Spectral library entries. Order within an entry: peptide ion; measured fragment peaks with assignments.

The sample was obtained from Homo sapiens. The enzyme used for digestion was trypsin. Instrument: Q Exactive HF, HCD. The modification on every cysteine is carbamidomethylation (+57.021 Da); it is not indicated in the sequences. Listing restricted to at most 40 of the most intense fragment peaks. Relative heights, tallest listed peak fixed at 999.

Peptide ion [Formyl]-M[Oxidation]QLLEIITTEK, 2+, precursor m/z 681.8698
101.072 302 immonium Q
102.056 175 immonium E
110.072 219
120.082 999
129.103 359 y1-H2O
130.087 136 y1-NH3
136.076 418
143.119 235
147.114 342 y1
175.120 716
176.038 201 b1
183.112 121
183.148 121
185.130 124
193.065 269
199.180 137 int(LL-CO)
201.124 205
215.141 120 int(IT)
227.176 133 int(LL)
233.166 120
243.134 169 int(LE)
244.165 172
286.086 151 b2-H2O
288.202 162
304.097 997 b2
377.203 199 y3
389.187 149 a3
417.180 551 b3
478.252 398 y4
530.265 156 b4
591.343 249 y5
659.321 168
664.357 201
672.359 141
673.365 166
704.415 268 y6
833.467 441 y7
946.550 625 y8
947.532 289
1059.619 171 y9
Est. probability: 90%